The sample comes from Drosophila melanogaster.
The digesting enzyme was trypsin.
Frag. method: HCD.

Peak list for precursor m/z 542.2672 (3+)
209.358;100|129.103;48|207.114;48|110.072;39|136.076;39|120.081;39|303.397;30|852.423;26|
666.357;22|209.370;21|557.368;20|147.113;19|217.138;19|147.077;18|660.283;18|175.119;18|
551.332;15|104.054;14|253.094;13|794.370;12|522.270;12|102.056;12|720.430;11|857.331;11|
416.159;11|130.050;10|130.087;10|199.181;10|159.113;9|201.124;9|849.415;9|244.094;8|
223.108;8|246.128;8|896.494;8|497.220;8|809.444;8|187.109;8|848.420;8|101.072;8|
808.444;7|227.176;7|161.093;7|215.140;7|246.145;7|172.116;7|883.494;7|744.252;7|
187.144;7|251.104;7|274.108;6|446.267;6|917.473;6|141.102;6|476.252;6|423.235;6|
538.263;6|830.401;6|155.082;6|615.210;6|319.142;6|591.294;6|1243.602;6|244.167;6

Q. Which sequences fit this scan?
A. MLHDYIGEDTFRK
Conf.: near certain

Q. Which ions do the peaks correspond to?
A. 102.056 (imm(E)) | 104.054 (imm(M)) | 110.072 (imm(H)) | 120.081 (imm(F)) | 129.103 (y1-18) | 130.087 (y1-17) | 136.076 (imm(Y)) | 147.113 (y1) | 217.138 (a2) | 416.159 (int. HDY) | 497.220 (b4) | 551.332 (y4) | 660.283 (b5) | 666.357 (y5) | 852.423 (y7) | 1243.602 (y10)

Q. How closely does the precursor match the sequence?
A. The calculated m/z equals 542.2645; accordingly, the error equals +5.1 ppm.

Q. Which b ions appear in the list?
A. b4 and b5.

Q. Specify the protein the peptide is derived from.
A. Puromycin-sensitive aminopeptidase (Psa-RC, E8NH92), residues 610 to 622; number of other genes with the same peptide: 3.